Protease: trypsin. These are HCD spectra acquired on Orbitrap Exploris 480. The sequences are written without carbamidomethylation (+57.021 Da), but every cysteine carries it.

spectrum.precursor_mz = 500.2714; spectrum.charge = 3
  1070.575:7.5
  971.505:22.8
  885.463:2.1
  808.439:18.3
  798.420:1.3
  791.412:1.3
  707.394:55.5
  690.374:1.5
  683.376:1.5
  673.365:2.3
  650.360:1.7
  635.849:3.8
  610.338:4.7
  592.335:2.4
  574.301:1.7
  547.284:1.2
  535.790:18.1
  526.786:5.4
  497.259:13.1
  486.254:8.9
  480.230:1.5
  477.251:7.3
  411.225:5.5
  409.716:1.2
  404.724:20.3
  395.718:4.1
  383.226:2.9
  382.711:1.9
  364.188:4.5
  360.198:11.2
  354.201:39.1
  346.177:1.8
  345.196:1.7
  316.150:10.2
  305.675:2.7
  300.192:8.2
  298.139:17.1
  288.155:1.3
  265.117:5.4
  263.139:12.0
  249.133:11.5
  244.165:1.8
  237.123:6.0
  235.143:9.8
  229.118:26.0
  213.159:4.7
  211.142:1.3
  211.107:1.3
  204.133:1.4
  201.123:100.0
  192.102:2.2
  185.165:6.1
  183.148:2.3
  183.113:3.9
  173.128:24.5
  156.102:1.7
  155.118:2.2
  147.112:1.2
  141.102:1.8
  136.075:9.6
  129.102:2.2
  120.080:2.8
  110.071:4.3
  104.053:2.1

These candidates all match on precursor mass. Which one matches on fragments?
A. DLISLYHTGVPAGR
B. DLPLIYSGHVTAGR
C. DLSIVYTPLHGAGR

It is C, DLSIVYTPLHGAGR. Number of matched b and y ions: 4 for A, 2 for B and 17 for C.

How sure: very strong
Explained peaks:
| m/z | ion |
|---|---|
| 110.071 | immonium H |
| 136.075 | immonium Y |
| 183.148 | internal-PL-CO |
| 185.165 | internal-IV-CO |
| 201.123 | a2 |
| 211.107 | b2-H2O |
| 211.142 | internal-PL |
| 213.159 | internal-IV |
| 229.118 | b2 |
| 235.143 | internal-VY-CO |
| 237.123 | internal-YT-CO |
| 249.133 | y5++ |
| 263.139 | internal-VY |
| 265.117 | internal-YT |
| 288.155 | a3 |
| 298.139 | b3-H2O |
| 300.192 | internal-SIV |
| 305.675 | y6++ |
| 316.150 | b3 |
| 346.177 | internal-VYT-H2O |
| 354.201 | y7++ |
| 360.198 | y4 |
| 364.188 | internal-VYT |
| 395.718 | y8-H2O++ |
| 404.724 | y8++ |
| 411.225 | b4-H2O |
| 477.251 | y9-H2O++ |
| 480.230 | y5-NH3 |
| 486.254 | y9++ |
| 497.259 | y5 |
| 526.786 | y10-H2O++ |
| 535.790 | y10++ |
| 592.335 | y11++ |
| 610.338 | y6 |
| 635.849 | y12++ |
| 690.374 | y7-NH3 |
| 707.394 | y7 |
| 791.412 | y8-NH3 |
| 808.439 | y8 |
| 971.505 | y9 |
| 1070.575 | y10 |